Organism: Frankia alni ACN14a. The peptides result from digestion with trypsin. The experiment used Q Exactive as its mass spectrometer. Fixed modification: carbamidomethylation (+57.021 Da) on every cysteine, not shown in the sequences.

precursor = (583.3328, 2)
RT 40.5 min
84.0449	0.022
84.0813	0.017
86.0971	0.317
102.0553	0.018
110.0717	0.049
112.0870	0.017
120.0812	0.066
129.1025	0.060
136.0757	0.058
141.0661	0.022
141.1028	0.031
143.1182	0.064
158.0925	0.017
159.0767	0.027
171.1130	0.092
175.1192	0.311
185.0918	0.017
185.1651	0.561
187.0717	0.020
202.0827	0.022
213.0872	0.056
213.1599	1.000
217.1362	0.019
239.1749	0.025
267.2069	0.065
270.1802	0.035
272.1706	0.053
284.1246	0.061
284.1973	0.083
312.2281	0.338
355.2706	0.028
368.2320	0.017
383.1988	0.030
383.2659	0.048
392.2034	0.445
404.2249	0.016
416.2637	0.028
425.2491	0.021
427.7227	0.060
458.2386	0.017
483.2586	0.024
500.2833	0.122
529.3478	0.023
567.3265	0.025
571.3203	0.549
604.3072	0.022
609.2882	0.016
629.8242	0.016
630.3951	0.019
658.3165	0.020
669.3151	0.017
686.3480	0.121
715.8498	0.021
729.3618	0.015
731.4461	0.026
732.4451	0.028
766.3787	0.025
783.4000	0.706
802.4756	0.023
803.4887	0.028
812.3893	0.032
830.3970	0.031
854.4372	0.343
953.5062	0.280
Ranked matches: {"VLVAPDAPLDR": "99%"}
Modified residues: none | Molecular formula: C52H88N14O16 | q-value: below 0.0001 | Protein: Penicillin-binding protein (FRAAL0627, Q0RT02) | Protein positions: 111-121 | Taxon: Frankia alni | Observed mass: 1164.651 Da | Residues whose order the peaks leave open: V1-L2, P8-D10
Fragment ions: 175.1192 y1 +R | 500.2833 y4 +PLD | 571.3203 y5 +A | 686.3480 y6 +D | 783.4000 y7 +P | 392.2034 y7(2+) | 854.4372 y8 +A | 427.7227 y8(2+) | 953.5062 y9 +V | 213.1599 b2 +VL | 312.2281 b3 +V | 383.2659 b4 +A | 158.0925 y1-NH3 | 483.2586 y4-NH3 | 669.3151 y6-NH3 | 766.3787 y7-NH3 | 383.1988 y7-H2O(2+) | 185.1651 a2 | 355.2706 a4 | 159.0767 DA-CO internal | 185.0918 PD-CO internal | 187.0717 DA internal | 213.0872 PD internal | 284.1246 APD internal | 284.1973 LVA internal | 609.2882 PDAPLD internal | 86.0971 imm. L/I | 112.0870 imm. R-NH3
Probable second peptide in the scan: AVRTDDATIATTLAVAR, 3+, precursor 582.32. Ions: 171.1130 b2 | 416.2637 y4 | 529.3478 y5 | 630.3951 y6 | 658.3165 b6 | 731.4461 y7 | 802.4756 y8 | 830.3970 b8